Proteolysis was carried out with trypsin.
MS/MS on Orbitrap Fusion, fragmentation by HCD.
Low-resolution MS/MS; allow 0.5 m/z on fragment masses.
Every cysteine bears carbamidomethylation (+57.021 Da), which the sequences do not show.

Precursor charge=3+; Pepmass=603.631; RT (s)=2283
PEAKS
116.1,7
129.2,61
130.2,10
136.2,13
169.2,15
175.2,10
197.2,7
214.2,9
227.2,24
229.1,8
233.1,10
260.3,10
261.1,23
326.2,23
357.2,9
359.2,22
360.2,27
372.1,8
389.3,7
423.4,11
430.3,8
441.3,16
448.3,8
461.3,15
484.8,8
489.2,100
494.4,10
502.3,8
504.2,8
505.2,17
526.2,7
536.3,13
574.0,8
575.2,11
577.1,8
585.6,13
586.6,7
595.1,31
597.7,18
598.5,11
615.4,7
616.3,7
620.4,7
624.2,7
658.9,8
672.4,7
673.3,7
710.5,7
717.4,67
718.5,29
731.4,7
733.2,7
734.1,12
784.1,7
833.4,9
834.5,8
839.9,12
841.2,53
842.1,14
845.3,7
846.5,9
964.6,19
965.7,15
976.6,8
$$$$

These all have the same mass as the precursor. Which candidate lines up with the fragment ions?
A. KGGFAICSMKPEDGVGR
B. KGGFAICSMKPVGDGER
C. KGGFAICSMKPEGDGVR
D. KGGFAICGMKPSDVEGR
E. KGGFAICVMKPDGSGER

Answer: E
b and y ions matched in the spectrum: 9 for A, 8 for B, 8 for C, 10 for D and 19 for E.

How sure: near certain, 99%
Labelled peaks:
175.2: y1 +R
448.3: y4 +SGE
505.2: y5 +G
620.4: y6 +D
717.4: y7 +P
845.3: y8 +K
423.4: y8(2+)
976.6: y9 +M
489.2: y9(2+)
710.5: y13(2+)
784.1: y14(2+) +F
841.2: y16(2+) +GG
461.3: b5
833.4: b8 +ICV
964.6: b9 +M
595.1: b11(2+) +KP
430.3: y4-18
169.2: b2-17
672.4: b13-18(2+)
597.7: precursor-18(3+)
718.5: y7 iso1